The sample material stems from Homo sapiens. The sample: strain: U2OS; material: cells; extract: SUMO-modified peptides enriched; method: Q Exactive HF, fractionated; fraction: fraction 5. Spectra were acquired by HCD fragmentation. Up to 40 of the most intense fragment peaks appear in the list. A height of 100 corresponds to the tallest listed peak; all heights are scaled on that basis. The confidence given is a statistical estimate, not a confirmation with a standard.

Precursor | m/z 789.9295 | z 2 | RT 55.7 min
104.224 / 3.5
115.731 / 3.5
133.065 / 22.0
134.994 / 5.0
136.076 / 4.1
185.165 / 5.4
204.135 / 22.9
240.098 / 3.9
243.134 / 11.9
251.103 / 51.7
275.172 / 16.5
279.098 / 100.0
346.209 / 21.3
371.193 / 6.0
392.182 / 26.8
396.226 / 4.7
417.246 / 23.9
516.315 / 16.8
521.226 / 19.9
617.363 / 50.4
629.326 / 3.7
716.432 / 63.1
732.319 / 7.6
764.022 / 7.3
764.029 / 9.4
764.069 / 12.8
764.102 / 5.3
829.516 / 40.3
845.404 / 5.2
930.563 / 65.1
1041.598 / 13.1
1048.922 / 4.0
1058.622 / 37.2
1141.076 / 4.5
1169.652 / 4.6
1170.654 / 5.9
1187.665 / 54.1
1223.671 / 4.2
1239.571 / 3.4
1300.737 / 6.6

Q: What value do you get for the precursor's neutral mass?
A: First m/z − 1.00728, then × 2: 1577.844 Da.

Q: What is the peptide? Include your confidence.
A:
- DYIEQTLVTVAAAGK [confident]

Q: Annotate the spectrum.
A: y2 204.135 | y3 275.172 | y4 346.209 | y5 417.246 | y6 516.315 | y7 617.363 | y8 716.432 | y9 829.516 | y10 930.563 | y11 1058.622 | y12 1187.665 | b2 279.098 | b3 392.182 | b4 521.226 | y11-NH3 1041.598 | y12-H2O 1169.652 | b6-H2O 732.319 | b7-H2O 845.404 | a2 251.103 | internal IE 243.134 | internal IEQ 371.193 | imm. Y 136.076 | y12-H2O isotope 1170.654

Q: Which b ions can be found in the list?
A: b2, b3 and b4.

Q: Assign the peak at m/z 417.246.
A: The identity of the m/z 417.246 peak is y5: the last 5 residues (AAAGK), charge 1+.